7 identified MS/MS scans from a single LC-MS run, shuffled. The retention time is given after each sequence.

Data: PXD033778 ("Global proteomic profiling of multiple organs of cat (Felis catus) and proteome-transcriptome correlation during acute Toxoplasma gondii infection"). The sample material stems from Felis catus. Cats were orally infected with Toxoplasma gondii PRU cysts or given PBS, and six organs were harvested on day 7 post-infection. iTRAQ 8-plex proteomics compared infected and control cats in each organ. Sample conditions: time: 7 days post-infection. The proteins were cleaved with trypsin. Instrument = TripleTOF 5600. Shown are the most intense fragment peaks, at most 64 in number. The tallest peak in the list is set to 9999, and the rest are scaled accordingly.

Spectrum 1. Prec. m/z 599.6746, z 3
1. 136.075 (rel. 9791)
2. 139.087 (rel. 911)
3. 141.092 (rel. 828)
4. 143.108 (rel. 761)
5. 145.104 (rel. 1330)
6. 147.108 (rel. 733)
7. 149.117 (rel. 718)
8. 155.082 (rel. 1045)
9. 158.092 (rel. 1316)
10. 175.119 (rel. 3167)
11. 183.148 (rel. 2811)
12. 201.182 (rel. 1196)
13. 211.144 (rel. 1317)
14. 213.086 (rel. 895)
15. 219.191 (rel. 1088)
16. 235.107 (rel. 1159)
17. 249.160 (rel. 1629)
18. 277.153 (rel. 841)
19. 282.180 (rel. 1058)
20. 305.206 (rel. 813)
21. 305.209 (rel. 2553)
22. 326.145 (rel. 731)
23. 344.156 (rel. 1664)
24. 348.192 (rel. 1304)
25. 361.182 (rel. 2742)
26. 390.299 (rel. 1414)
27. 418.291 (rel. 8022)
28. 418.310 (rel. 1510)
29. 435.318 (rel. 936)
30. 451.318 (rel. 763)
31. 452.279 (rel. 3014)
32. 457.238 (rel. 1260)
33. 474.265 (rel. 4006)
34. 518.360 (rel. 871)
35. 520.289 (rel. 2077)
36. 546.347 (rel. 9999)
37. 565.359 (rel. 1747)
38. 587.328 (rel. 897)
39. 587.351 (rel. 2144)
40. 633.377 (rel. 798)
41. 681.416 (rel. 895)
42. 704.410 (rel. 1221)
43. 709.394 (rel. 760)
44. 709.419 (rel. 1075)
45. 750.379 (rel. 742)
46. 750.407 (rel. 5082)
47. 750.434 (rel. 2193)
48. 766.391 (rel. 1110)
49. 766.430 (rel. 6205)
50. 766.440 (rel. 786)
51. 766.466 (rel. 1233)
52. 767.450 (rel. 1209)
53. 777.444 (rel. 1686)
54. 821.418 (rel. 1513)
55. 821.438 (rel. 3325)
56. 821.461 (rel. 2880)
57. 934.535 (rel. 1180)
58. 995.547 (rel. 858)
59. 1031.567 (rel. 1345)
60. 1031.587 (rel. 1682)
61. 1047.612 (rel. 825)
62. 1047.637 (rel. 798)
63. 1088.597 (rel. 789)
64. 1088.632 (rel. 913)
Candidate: (+304.21)-LQYGPLAYILGER - 0.99
Ions assigned: b2 (546.347), immonium Y (136.075), b1 (418.291), y6 (750.407), y4 (474.265), y1 (175.119), y7 (821.461), PL-CO internal (183.148), y3 (361.182), y5 (587.351), y9 (1031.587), y3-NH3 (344.156), YI-CO internal (249.160), a1 (390.299), PL internal (211.144), y1-NH3 (158.092), LAY internal (348.192), y4-NH3 (457.238), y8 (934.535), AY internal (235.107), b3 (709.419), PLA internal (282.180), GP internal (155.082), a3 (681.416), a2 (518.360), YI internal (277.153), b7 (1047.612), y10 (1088.597), b4 (766.440)
Recorded at 51.9 min

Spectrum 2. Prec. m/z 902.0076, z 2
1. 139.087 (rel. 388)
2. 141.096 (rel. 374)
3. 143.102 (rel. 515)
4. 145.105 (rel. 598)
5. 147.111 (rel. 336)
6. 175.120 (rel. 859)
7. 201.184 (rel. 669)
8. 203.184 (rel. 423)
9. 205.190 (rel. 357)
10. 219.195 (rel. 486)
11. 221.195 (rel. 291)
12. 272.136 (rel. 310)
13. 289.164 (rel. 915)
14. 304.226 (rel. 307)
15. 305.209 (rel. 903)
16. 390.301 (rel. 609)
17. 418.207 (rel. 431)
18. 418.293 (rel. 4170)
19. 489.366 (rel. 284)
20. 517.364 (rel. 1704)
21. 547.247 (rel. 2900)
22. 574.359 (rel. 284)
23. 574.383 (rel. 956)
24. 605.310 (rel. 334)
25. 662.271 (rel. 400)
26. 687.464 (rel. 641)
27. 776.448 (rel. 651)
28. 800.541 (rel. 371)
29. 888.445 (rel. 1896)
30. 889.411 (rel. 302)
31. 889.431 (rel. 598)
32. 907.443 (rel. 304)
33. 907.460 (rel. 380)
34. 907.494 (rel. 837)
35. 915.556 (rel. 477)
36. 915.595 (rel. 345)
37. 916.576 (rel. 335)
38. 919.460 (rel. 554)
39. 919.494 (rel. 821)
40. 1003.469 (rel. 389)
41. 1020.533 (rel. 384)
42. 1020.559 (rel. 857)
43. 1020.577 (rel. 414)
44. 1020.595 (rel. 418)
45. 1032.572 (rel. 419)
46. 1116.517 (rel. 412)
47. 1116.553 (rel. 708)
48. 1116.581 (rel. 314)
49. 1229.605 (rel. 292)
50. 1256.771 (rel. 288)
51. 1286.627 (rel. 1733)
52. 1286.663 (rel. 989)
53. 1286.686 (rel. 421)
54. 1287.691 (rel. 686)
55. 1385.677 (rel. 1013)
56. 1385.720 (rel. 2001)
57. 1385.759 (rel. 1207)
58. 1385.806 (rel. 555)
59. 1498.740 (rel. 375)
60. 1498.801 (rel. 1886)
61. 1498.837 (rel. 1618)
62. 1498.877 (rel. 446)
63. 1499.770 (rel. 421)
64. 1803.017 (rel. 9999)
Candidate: (+304.21)-LVGILDILDEENR - 0.99
Ions assigned: prec (1803.017), b1 (418.293), y4 (547.247), y12 (1385.720), y7 (888.445), b2 (517.364), y11 (1286.663), b3 (574.383), y2 (289.164), y1 (175.120), y9 (1116.553), b4 (687.464), a1 (390.301), b10 (1385.806), y3 (418.207), y5 (662.271), y8 (1003.469), b5 (800.541), b6 (915.595), y2-NH3 (272.136), b9 (1256.771), a2 (489.366)
Recorded at 53.5 min

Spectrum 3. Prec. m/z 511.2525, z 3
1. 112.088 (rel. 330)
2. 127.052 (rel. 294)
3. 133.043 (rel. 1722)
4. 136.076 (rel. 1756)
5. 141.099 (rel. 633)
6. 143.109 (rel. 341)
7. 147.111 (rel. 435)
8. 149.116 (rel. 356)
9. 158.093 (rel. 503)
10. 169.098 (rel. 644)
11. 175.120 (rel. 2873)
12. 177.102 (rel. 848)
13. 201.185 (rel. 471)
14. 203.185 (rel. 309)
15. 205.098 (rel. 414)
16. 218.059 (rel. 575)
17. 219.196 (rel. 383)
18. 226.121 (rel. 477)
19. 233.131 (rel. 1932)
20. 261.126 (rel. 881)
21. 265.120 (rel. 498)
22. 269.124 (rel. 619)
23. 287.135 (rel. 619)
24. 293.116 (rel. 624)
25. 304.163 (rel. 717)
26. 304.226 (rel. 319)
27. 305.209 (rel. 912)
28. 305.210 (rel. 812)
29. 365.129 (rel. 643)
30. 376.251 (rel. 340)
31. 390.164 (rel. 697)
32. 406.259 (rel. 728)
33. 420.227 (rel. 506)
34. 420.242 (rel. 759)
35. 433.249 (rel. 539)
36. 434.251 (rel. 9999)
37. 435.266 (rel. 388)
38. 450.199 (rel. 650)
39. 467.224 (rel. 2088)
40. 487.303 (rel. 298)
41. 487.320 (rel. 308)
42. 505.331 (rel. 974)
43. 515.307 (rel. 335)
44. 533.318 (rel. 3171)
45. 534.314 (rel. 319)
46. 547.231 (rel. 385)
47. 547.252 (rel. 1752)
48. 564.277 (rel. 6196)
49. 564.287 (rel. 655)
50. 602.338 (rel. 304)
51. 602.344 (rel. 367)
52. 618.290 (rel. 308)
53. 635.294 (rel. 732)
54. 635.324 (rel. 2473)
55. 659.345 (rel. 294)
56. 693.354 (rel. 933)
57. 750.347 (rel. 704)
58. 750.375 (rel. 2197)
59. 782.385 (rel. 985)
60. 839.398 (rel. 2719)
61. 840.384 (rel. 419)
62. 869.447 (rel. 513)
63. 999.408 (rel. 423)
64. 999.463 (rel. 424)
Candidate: (+304.21)-EVC(+57.02)GFAPYER - 0.99
Ions assigned: b1 (434.251), y4 (564.277), b2 (533.318), y1 (175.120), y7 (839.398), y5 (635.324), b4 (750.375), y3 (467.224), immonium Y (136.076), y4-NH3 (547.252), immonium C(cam) (133.043), y6 (782.385), a2 (505.331), b3 (693.354), GF-CO internal (177.102), tag ion (305.210), a1 (406.259), y2 (304.163), PYE internal (390.164), y3-NH3 (450.199), AP internal (169.098), C(+57.02)GF internal (365.129), y2-NH3 (287.135), C(+57.02)G internal (218.059), y1-NH3 (158.093), GF internal (205.098), b2-H2O (515.307), immonium R-NH3 (112.088), y5-NH3 (618.290)
Recorded at 26.9 min

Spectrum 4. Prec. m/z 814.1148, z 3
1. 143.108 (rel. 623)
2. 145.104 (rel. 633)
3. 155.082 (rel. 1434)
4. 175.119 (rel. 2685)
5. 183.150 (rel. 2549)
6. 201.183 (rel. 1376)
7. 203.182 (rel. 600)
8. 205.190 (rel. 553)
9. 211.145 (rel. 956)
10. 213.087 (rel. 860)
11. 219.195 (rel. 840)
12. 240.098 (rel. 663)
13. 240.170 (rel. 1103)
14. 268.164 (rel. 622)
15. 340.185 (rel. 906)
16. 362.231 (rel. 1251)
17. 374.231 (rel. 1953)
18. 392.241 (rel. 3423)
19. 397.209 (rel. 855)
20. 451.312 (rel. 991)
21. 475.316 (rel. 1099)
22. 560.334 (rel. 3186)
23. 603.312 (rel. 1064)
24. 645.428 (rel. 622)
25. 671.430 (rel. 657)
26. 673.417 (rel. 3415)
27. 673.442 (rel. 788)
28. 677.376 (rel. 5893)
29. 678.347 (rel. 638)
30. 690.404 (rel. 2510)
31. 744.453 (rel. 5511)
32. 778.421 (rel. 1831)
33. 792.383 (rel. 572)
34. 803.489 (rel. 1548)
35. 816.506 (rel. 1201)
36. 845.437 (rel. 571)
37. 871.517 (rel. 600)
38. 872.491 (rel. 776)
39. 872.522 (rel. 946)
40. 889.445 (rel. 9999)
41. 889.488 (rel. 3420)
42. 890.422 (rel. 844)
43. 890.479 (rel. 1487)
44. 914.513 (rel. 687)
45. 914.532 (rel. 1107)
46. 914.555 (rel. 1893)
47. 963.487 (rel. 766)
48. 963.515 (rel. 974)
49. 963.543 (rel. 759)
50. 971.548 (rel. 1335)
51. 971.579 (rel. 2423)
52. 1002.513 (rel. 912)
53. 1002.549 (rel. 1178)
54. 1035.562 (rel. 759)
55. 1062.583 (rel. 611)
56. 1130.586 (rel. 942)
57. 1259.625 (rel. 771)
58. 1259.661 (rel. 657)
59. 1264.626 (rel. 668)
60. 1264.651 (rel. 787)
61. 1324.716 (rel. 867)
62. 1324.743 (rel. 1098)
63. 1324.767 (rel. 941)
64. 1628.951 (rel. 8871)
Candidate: (+304.21)-SPALAAVGPIEQLPDFNQIR - 0.99
Ions assigned: y7 (889.445), y5 (677.376), b5 (744.453), b1 (392.241), b4 (673.417), b3 (560.334), y1 (175.119), PI-CO internal (183.150), b8 (971.579), b7 (914.555), GP internal (155.082), y8 (1002.549), PI internal (211.145), y9 (1130.586), PIE internal (340.185), PD internal (213.087), GPIE internal (397.209), y10 (1259.625), y11-NH3^2 (678.347), GPI internal (268.164)
Recorded at 46.5 min

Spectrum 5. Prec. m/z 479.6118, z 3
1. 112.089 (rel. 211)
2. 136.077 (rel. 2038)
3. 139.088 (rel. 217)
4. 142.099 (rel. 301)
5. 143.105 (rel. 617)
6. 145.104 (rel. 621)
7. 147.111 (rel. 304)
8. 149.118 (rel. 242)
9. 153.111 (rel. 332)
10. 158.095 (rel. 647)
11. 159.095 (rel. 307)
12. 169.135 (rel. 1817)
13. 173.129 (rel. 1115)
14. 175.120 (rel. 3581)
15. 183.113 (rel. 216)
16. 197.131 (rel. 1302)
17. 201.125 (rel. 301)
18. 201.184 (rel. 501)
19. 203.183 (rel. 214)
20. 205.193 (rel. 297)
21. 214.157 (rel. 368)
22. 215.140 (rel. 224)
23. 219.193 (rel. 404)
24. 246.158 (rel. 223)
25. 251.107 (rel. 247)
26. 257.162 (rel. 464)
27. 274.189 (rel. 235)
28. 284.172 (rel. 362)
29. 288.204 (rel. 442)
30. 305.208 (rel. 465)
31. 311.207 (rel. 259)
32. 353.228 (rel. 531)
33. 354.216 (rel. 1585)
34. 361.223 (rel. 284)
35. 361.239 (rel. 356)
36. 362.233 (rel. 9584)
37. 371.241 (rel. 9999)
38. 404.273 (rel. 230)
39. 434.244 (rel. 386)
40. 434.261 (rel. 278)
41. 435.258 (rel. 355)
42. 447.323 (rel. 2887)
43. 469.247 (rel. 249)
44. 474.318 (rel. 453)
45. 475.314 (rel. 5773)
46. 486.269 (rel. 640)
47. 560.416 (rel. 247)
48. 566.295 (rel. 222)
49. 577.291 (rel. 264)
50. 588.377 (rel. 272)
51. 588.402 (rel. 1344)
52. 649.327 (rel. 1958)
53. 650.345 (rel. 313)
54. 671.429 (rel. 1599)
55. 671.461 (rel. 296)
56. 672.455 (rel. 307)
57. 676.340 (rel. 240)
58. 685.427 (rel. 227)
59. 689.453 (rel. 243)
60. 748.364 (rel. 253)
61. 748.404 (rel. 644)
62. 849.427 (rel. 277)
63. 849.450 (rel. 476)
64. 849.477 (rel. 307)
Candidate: (+304.21)-GILTVYDPVR - 0.90
Ions assigned: y3 (371.241), b1 (362.233), b2 (475.314), y1 (175.120), a2 (447.323), immonium Y (136.077), y5 (649.327), PV-CO internal (169.135), b4-H2O (671.429), y3-NH3 (354.216), b3 (588.402), PV internal (197.131), TV-CO internal (173.129), y1-NH3 (158.095), y6 (748.404), y4 (486.269), y3-H2O (353.228), y7 (849.450), y2-NH3 (257.162), TV internal (201.125), y4-NH3 (469.247), a3 (560.416), b4 (689.453), y2 (274.189), LT internal (215.140), TV-H2O internal (183.113)
Recorded at 35.5 min

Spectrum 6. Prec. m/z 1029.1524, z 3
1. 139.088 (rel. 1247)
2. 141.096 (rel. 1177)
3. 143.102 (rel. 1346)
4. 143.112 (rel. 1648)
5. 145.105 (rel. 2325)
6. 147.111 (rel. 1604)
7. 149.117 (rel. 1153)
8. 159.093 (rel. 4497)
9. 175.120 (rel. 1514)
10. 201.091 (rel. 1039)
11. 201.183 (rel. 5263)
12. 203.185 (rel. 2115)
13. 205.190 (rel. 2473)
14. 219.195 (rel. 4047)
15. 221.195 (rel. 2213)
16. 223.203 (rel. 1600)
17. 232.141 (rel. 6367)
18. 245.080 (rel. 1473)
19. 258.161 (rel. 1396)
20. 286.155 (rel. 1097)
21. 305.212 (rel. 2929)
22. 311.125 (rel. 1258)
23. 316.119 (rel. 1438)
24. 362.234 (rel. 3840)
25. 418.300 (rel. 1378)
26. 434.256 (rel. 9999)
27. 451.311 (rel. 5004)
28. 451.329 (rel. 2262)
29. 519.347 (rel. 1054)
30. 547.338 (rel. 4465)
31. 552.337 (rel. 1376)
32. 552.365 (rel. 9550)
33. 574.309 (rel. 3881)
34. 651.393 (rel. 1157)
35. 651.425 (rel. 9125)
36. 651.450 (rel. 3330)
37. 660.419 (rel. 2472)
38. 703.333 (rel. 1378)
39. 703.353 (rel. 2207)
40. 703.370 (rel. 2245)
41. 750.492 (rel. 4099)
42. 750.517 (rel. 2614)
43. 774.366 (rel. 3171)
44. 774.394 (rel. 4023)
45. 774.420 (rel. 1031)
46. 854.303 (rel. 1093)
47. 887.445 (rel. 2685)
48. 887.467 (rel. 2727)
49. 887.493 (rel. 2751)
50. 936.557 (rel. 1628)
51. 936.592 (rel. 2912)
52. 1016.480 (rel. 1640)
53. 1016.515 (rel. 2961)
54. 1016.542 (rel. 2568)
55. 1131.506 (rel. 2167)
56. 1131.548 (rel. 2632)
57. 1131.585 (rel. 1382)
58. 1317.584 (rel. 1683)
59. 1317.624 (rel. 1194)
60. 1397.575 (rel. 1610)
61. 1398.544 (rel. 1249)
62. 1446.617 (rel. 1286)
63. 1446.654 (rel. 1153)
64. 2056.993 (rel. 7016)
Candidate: (+304.21)-GPDEALEDGEEGSDDEAEWVVTK(+304.21) - 0.99
Ions assigned: y2 (552.365), y3 (651.425), y1 (451.311), immonium W (159.093), y4 (750.492), b5 (774.394), b3 (574.309), b1 (362.234), b7 (1016.515), tag ion (305.212), y5 (936.592), b6 (887.467), b8 (1131.548), b4 (703.353), b10 (1317.624), b11 (1446.654)
Recorded at 35.6 min

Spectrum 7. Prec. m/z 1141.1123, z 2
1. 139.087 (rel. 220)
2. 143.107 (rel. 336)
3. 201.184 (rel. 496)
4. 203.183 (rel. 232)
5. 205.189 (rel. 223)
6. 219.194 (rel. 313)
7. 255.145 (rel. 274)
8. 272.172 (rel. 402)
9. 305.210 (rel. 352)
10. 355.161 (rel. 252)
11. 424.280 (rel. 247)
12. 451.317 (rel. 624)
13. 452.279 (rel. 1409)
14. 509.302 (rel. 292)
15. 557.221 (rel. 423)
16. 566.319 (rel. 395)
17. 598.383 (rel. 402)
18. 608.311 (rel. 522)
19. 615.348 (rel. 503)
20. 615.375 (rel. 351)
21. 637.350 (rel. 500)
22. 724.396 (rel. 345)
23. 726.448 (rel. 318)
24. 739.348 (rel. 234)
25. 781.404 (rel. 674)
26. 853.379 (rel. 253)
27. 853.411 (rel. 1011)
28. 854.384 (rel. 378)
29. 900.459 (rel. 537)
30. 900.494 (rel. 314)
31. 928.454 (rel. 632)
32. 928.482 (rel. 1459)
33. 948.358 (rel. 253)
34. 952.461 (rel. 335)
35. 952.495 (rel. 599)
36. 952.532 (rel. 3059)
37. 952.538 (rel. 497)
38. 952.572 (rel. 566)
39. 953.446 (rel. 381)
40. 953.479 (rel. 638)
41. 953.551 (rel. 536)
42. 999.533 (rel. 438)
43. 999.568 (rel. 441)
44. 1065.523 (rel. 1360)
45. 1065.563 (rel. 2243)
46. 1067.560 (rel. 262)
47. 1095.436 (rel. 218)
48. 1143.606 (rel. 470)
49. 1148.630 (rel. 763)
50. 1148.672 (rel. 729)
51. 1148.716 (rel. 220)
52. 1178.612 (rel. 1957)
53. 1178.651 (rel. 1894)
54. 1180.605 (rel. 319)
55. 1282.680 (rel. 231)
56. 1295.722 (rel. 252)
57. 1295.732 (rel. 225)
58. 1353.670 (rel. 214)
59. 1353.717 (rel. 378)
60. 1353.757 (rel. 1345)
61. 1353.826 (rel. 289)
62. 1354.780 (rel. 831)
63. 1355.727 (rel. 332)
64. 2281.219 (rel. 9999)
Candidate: (+304.21)-FGGASGFPLGSPLSSPVFPR - 0.99
Ions assigned: prec (2281.219), b7 (928.482), b1 (452.279), y13 (1353.757), b6 (781.404), b4 (637.350), y11 (1143.606), y9 (999.568), y2 (272.172), b3 (566.319), tag ion (305.210), b5 (724.396), b2 (509.302), y2-NH3 (255.145), a1 (424.280), b11 (1282.680)
Recorded at 48.5 min